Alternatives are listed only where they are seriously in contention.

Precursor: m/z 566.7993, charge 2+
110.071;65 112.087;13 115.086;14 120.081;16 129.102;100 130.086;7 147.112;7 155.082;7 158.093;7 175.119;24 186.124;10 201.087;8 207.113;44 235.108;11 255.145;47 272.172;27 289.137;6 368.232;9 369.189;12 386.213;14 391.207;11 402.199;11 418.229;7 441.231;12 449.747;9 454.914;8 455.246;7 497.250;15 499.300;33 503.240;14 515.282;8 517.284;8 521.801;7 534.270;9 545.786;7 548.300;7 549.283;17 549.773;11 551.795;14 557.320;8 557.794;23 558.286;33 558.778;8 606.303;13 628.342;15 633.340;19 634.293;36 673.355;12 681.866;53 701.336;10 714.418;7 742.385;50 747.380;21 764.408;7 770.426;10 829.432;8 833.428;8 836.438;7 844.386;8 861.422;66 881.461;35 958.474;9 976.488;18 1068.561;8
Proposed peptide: SFRNEINPR
P(correct): 0.99
Elemental formula: C48H77N17O15
Bond coverage: 7 of 8
Taxon: Akkermansia muciniphila
Observed mass: 1131.584 Da
Residues whose order the peaks leave open: S1-F2
Explained peaks: imm R-NH3 (112.087), imm F (120.081), y1-NH3+ (158.093), y1+ (175.119), a2+ (207.113), b2+ (235.108), y2-NH3+ (255.145), y2+ (272.172), y3-NH3+ (369.189), y3+ (386.213), b3+ (391.207), y7-NH3++ (441.231), y7++ (449.747), y4+ (499.300), precursor-H2O++ (557.794), precursor-NH3++ (558.286), a5+ (606.303), y5+ (628.342), b5+ (634.293), y6+ (742.385), b6+ (747.380), a7+ (833.428), b7+ (861.422), y7-NH3+ (881.461), b8+ (958.474)

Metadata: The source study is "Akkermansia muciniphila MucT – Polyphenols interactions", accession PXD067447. The sample originates from Akkermansia muciniphila ATCC BAA-835. The sample was digested using trypsin. Spectra were recorded on Orbitrap Exploris 480 using HCD fragmentation.